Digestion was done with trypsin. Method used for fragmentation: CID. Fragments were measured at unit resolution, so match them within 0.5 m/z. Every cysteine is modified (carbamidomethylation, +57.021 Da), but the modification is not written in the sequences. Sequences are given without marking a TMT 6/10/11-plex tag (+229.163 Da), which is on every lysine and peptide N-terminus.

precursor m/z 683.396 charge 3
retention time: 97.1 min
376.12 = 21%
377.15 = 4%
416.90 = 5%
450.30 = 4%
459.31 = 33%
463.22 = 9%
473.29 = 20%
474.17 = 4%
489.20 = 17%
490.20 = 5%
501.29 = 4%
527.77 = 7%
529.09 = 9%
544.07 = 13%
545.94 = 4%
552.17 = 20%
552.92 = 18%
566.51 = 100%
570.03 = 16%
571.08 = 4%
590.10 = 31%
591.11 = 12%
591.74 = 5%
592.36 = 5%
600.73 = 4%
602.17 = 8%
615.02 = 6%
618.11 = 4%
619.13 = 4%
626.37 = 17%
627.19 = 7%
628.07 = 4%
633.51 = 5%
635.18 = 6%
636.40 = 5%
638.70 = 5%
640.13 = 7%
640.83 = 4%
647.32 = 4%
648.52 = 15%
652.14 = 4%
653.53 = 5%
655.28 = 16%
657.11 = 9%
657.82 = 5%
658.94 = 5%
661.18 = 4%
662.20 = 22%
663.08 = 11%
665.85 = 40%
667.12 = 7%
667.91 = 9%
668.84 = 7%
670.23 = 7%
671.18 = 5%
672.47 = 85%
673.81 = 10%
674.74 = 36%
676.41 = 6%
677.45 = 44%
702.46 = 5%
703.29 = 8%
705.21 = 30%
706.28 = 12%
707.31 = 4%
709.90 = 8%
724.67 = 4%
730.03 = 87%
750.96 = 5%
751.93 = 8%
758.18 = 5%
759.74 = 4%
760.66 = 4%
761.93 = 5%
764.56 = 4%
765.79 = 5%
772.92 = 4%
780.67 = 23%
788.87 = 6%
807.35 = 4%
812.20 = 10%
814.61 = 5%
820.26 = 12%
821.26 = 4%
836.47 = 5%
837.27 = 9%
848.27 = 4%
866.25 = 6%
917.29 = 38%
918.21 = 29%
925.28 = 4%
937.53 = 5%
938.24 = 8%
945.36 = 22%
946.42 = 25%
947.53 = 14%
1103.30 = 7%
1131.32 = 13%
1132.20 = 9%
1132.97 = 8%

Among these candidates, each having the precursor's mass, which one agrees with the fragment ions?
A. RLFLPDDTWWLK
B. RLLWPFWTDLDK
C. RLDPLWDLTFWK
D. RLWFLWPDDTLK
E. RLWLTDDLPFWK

Option D: RLWFLWPDDTLK.

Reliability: firm, 99%
Interpreted peaks: y1 376.12 | y2 489.20 | y3 590.10 | y4 705.21 | y5 820.26 | y6 917.29 | y6++ 459.31 | y7++ 552.17 | b5 945.36 | b5++ 473.29 | b6++ 566.51 | b8++ 672.47 | b9++ 730.03 | b11++ 837.27 | precursor-H2O+++ 677.45 | y1 isotope 377.15 | y2 isotope 490.20 | y3 isotope 591.11 | y4 isotope 706.28 | y5 isotope 821.26 | y6 isotope 918.21